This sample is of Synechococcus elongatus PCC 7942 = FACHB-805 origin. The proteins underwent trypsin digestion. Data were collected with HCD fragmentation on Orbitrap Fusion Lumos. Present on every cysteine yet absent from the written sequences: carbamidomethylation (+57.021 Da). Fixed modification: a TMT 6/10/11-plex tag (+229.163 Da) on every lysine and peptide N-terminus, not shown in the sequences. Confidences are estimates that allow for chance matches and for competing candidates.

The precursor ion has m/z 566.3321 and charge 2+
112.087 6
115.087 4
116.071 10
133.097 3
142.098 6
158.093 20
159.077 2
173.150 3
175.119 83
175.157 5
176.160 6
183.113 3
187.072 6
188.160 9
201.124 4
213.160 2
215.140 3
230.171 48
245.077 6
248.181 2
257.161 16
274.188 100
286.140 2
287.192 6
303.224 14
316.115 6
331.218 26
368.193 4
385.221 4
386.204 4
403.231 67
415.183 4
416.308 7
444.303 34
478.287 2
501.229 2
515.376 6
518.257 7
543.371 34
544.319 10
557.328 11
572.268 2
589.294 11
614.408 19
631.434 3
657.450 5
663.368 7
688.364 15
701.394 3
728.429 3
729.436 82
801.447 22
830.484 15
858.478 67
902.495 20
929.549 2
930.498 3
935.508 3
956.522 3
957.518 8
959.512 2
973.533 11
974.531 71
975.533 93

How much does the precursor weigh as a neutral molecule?
1130.650 Da = 2 × (m/z − 1.00728).

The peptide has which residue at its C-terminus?
The residue is arginine (R).

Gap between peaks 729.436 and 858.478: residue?
The residue matching the gap of 129.042 is glutamate (E), residue mass 129.043.

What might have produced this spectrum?
TLVADEVR, 99%

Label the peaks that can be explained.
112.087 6 Imm-R-NH3
115.087 4 ?
116.071 10 ?
133.097 3 ?
142.098 6 ?
158.093 20 y1-NH3
159.077 2 internal-AD-CO
173.150 3 ?
175.119 83 y1
175.157 5 ?
176.160 6 ?
183.113 3 ?
187.072 6 internal-AD
188.160 9 ?
201.124 4 ?
213.160 2 internal-LV
215.140 3 ?
230.171 48 intact tag
245.077 6 internal-DE
248.181 2 ?
257.161 16 y2-NH3
274.188 100 y2
286.140 2 internal-VAD
287.192 6 ?
303.224 14 a1
316.115 6 internal-ADE
331.218 26 b1
368.193 4 ?
385.221 4 y3-H2O
386.204 4 y3-NH3
403.231 67 y3
415.183 4 internal-VADE
416.308 7 a2
444.303 34 b2
478.287 2 ?
501.229 2 y4-NH3
515.376 6 a3
518.257 7 y4
543.371 34 b3
544.319 10 ?
557.328 11 parent-H2O^2+
572.268 2 y5-NH3
589.294 11 y5
614.408 19 b4
631.434 3 ?
657.450 5 ?
663.368 7 ?
688.364 15 y6
701.394 3 ?
728.429 3 ?
729.436 82 b5
801.447 22 y7
830.484 15 a6
858.478 67 b6
902.495 20 ?
929.549 2 ?
930.498 3 ?
935.508 3 ?
956.522 3 ?
957.518 8 ?
959.512 2 ?
973.533 11 ?
974.531 71 ?
975.533 93 ?

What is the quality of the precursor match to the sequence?
Calc. m/z 566.3322, error -0.2 ppm.

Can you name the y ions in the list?
y1, y2, y3, y4, y5, y6 and y7.